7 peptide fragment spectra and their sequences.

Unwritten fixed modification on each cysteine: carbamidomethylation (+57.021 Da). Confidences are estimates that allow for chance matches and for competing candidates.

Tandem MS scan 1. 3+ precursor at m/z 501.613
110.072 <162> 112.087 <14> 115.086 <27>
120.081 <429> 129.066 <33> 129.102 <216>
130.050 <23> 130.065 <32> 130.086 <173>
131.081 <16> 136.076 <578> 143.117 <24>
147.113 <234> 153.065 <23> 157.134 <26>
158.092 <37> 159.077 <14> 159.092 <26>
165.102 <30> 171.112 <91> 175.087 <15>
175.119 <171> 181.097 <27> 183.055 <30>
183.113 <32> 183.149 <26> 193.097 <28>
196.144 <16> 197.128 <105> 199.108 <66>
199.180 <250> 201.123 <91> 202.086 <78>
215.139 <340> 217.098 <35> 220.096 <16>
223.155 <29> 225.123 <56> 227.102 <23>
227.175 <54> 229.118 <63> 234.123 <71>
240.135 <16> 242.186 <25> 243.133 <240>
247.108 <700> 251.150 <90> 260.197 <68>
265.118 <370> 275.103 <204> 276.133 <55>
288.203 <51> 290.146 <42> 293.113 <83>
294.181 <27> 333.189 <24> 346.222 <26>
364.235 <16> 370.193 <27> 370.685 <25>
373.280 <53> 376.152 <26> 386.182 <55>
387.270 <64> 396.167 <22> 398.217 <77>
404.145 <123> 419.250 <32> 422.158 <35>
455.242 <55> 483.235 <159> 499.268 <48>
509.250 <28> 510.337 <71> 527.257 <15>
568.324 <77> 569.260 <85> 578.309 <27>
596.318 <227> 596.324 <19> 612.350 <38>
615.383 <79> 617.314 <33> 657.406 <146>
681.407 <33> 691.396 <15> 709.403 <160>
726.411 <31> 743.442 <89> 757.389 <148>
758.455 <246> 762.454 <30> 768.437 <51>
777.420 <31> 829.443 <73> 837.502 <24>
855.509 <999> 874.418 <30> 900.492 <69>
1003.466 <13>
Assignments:
ion	m/z
y1	147.113
y2	260.197
y3	373.280
y4	510.337
y5	657.406
y6	758.455
y7	855.509
b2	293.113
b3	422.158
y1-H2O	129.102
y1-NH3	130.086
y2-H2O	242.186
y7-H2O	837.502
y7-H2O^2+	419.250
b2-H2O	275.103
b3-H2O	404.145
a2	265.118
internal-PT-CO	171.112
internal-PT-H2O	181.097
internal-PT	199.108
internal-II-CO	199.180
internal-EI-CO	215.139
internal-HL-CO	223.155
internal-EI-H2O	225.123
internal-II	227.175
internal-EI	243.133
internal-HL	251.150
internal-HLL	364.235
internal-TFH	386.182
internal-FHL	398.217
internal-PTFH	483.235
internal-TFHL	499.268
internal-PTFHL	596.318
internal-PTFHLL	709.403
immonium H	110.072
immonium F	120.081
immonium Y	136.076
Candidates, best first:
1. EYEIIPTFHLLK (99%)

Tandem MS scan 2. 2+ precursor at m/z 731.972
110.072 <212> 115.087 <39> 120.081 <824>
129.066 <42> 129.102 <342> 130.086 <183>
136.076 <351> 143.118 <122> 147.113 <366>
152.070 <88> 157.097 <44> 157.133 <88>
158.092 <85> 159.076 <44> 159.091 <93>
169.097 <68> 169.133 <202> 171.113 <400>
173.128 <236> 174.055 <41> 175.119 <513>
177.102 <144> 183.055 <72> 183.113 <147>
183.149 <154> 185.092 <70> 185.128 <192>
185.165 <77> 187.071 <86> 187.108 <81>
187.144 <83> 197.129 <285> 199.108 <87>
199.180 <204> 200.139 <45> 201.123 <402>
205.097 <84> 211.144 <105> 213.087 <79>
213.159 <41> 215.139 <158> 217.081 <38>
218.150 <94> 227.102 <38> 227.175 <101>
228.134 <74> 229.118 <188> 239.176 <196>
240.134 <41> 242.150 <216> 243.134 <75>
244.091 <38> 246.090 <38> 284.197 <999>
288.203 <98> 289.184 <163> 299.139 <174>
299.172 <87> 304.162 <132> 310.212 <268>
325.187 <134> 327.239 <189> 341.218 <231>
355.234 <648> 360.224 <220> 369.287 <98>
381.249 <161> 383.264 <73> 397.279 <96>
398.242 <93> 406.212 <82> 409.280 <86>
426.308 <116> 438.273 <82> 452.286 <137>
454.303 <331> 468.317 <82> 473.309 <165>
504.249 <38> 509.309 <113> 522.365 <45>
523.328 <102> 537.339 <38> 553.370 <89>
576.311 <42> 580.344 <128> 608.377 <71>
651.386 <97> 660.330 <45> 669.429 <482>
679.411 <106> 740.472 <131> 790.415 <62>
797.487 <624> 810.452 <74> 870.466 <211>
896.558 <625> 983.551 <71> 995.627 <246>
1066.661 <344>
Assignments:
ion	m/z
y1	147.113
y2	218.150
y3	289.184
y4	360.224
y5	473.309
y7	669.429
y8	740.472
y9	797.487
y10	896.558
y11	995.627
y12	1066.661
b2	171.113
b3	284.197
b4	397.279
b5	468.317
y1-H2O	129.102
y1-NH3	130.086
y2-H2O	200.139
y2-NH3	201.123
a2	143.118
a4	369.287
internal-VGA	228.134
internal-PVL	310.212
internal-VGAP	325.187
internal-GLIA	355.234
internal-APVL	381.249
internal-IAVV	383.264
internal-PVLAA	452.286
internal-PVLAAA	523.328
Candidates, best first:
1. IGLIAVVGAPVLAAAK (99%)

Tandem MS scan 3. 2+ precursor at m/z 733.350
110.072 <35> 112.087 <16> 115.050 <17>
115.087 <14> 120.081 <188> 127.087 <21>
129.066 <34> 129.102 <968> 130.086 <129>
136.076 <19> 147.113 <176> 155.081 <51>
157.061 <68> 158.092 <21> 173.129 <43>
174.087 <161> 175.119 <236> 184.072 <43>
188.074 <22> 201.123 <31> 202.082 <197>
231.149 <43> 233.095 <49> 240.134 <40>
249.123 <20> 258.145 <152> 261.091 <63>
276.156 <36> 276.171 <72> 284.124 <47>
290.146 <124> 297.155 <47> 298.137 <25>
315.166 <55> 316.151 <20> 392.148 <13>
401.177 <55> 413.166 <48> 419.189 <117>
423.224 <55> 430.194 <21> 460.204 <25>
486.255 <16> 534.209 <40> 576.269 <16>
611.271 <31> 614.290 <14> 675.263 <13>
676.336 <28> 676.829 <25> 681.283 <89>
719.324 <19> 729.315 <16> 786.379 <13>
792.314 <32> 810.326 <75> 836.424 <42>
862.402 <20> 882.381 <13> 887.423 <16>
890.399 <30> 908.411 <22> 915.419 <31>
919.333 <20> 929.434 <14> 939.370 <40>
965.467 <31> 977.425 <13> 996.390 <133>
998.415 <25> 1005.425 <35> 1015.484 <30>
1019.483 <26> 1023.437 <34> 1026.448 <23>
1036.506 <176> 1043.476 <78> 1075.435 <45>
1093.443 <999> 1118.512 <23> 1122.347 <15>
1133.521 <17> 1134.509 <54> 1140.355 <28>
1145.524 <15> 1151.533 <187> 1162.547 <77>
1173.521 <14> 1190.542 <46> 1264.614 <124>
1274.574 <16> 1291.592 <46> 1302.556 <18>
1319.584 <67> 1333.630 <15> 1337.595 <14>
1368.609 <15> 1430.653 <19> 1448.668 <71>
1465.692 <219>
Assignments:
ion	m/z
y1	147.113
y2	276.156
y3	423.224
y6	836.424
y7	965.467
y8	1036.506
y9	1151.533
y9^2+	576.269
y10	1264.614
b2	202.082
b3	315.166
b4	430.194
b7	786.379
b8	915.419
b9	1043.476
b10	1190.542
b11	1319.584
y1-H2O	129.102
y1-NH3	130.086
y2-H2O	258.145
y8-NH3	1019.483
y9-H2O	1133.521
y9-NH3	1134.509
y11-H2O	1333.630
b2-H2O	184.072
b3-H2O	297.155
b3-NH3	298.137
b4-NH3	413.166
b9-NH3	1026.448
b10-NH3	1173.521
b11-NH3	1302.556
a2	174.087
a8	887.423
a9	1015.484
a10	1162.547
a11	1291.592
precursor	1465.692
internal-SLD	316.151
immonium R-NH3	112.087
immonium F	120.081
Candidates, best first:
1. NSLDAEREQFEK (99%)

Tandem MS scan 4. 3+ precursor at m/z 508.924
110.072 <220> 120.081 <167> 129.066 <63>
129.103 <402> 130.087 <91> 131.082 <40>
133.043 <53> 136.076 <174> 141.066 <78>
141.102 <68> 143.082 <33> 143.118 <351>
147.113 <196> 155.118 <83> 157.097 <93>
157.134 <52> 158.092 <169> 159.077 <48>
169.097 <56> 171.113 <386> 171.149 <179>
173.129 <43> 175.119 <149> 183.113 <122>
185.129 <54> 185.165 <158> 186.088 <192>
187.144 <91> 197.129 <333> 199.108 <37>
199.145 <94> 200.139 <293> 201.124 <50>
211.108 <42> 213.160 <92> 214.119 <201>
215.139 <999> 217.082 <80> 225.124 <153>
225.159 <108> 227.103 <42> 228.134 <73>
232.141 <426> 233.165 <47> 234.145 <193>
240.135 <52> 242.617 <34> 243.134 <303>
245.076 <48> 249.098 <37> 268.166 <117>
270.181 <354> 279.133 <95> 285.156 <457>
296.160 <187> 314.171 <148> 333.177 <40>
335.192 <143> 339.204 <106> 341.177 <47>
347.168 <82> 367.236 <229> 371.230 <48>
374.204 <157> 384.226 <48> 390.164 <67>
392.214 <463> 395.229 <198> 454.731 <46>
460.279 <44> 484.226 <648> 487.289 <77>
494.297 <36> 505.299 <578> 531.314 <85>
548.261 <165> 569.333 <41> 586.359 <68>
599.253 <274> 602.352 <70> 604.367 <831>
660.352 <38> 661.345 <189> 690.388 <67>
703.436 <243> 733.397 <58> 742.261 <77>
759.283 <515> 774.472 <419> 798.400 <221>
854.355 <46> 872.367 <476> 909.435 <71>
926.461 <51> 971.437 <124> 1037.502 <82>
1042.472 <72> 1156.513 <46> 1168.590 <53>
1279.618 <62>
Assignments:
ion	m/z
y1	175.119
y4	548.261
y5	661.345
y6	798.400
y7	926.461
y9	1168.590
b2	228.134
y1-NH3	158.092
y7-NH3	909.435
y8-H2O	1037.502
y10-H2O	1279.618
b2-NH3	211.108
a2	200.139
immonium H	110.072
Candidates, best first:
1. NLELEQHLNQMR (90%)

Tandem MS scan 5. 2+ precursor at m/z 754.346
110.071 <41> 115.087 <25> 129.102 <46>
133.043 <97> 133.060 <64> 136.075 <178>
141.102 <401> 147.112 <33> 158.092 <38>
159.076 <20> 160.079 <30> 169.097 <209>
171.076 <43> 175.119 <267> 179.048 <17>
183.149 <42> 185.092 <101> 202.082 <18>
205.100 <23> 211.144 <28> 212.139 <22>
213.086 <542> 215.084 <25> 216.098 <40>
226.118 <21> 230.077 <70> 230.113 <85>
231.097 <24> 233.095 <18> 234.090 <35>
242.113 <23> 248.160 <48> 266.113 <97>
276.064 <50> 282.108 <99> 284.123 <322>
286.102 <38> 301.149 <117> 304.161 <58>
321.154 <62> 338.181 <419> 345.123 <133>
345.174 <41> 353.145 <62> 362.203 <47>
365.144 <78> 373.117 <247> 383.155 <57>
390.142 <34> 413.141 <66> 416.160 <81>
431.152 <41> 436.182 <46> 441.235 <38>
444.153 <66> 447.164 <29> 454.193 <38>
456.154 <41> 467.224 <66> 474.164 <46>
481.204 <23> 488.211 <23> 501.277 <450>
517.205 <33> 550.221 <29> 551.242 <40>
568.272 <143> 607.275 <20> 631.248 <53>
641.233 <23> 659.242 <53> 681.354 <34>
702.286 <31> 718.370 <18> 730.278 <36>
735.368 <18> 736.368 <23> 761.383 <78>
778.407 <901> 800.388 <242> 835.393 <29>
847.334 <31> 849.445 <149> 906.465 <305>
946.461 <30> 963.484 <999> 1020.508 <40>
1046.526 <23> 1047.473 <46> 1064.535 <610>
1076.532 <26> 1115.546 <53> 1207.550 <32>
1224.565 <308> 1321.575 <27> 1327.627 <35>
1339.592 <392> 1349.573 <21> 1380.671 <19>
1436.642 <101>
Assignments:
ion	m/z
y1	175.119
y2	338.181
y3	467.224
y4	568.272
y5	681.354
y6	778.407
y7	849.445
y8	906.465
y9	963.484
y10	1064.535
y11	1224.565
y12	1339.592
y13	1436.642
b2	169.097
b3	284.123
b4	444.153
b7	659.242
b8	730.278
y1-NH3	158.092
y2-NH3	321.154
y4-NH3	551.242
y6-NH3	761.383
y9-NH3	946.461
y10-H2O	1046.526
y12-H2O	1321.575
b3-H2O	266.113
b7-H2O	641.233
a2	141.102
a4	416.160
a7	631.248
a8	702.286
internal-TG	159.076
internal-PI-CO	183.149
internal-PD-CO	185.092
internal-PI	211.144
internal-PD	213.086
internal-TGG	216.098
internal-GAP	226.118
internal-TE	231.097
internal-DC	276.064
internal-PDC	373.117
internal-PITE	441.235
internal-PDCT	474.164
immonium C(cam)	133.043
immonium Y	136.075
Candidates, best first:
1. APDCTGGAPITEYR (99%)

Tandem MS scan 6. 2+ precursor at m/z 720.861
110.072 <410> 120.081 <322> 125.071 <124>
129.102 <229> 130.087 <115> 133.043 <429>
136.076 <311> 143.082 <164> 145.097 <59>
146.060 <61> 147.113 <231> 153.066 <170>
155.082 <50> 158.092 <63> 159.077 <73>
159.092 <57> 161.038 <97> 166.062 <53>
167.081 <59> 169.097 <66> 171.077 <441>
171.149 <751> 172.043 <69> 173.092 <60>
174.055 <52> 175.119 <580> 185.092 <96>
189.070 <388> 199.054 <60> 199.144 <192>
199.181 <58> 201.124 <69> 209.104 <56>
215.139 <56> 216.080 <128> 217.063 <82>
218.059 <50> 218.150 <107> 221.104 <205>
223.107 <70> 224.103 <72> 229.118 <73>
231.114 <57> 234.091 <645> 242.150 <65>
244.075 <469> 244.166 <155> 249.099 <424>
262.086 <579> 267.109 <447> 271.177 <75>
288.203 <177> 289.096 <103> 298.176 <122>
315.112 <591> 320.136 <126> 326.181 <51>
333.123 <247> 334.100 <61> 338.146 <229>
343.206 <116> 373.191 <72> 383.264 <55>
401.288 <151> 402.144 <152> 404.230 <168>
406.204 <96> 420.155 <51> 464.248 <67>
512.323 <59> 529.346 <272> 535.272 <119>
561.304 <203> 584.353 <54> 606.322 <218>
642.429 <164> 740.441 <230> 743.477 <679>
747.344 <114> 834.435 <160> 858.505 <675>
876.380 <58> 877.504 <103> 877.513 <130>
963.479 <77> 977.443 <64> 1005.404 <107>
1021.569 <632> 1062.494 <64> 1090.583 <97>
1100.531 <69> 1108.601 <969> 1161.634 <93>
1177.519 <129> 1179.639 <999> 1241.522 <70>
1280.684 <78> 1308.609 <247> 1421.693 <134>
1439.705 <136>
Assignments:
ion	m/z
y1	175.119
y2	288.203
y3	401.288
y4	529.346
y5	642.429
y6	743.477
y7	858.505
y8	1021.569
y9	1108.601
y10	1179.639
y11	1280.684
b2	262.086
b3	333.123
b4	420.155
y1-NH3	158.092
y2-NH3	271.177
y4-NH3	512.323
y9-H2O	1090.583
y10-H2O	1161.634
b2-H2O	244.075
b3-H2O	315.112
b4-H2O	402.144
a1	133.043
a2	234.091
internal-TA-CO	145.097
internal-TA-H2O	155.082
internal-AS	159.077
internal-TA	173.092
internal-TI	215.139
internal-IQ	242.150
immonium Y	136.076
Candidates, best first:
1. CTASYDTIQIIR (99%)

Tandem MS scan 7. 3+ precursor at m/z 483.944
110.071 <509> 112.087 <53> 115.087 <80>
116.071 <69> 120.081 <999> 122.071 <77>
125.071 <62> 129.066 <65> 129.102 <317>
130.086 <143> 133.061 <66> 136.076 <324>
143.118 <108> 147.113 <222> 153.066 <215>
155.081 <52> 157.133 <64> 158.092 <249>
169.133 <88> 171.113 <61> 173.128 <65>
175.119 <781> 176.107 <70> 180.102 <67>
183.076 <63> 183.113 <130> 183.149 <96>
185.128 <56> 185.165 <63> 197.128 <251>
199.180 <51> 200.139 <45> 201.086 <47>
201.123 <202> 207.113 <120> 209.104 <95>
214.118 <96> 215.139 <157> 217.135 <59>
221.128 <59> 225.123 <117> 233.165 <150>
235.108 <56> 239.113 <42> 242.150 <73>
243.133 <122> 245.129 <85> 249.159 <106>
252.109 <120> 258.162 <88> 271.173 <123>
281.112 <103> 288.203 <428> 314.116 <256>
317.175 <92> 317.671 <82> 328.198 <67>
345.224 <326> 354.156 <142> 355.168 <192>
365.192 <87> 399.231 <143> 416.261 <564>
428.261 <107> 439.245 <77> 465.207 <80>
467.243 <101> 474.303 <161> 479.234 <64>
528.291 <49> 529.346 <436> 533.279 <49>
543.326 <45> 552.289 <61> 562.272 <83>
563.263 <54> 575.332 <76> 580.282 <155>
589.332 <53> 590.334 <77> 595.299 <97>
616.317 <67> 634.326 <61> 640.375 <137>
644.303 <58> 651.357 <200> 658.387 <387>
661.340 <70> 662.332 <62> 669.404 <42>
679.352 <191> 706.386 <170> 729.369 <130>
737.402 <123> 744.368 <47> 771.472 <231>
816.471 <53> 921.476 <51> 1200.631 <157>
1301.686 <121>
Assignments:
ion	m/z
y1	175.119
y2	288.203
y3	345.224
y4	416.261
y5	529.346
y6	658.387
y7	771.472
b3	365.192
b4	479.234
b5	580.282
b6	679.352
b8	921.476
y1-NH3	158.092
y2-NH3	271.173
y3-NH3	328.198
y4-NH3	399.231
y6-H2O	640.375
b5-H2O	562.272
b6-H2O	661.340
a2	200.139
a5	552.289
a6	651.357
internal-IAG	242.150
immonium H	110.071
immonium R-NH3	112.087
Candidates, best first:
1. LNHNTVIEIAGLR (99%)

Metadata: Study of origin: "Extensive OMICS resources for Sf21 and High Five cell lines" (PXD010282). Organisms in this study: Spodoptera frugiperda and Trichoplusia ni. Cleavage enzyme: trypsin. The peak lists were processed by MaxQuant, which moves fragments of known charge to their 1+ m/z.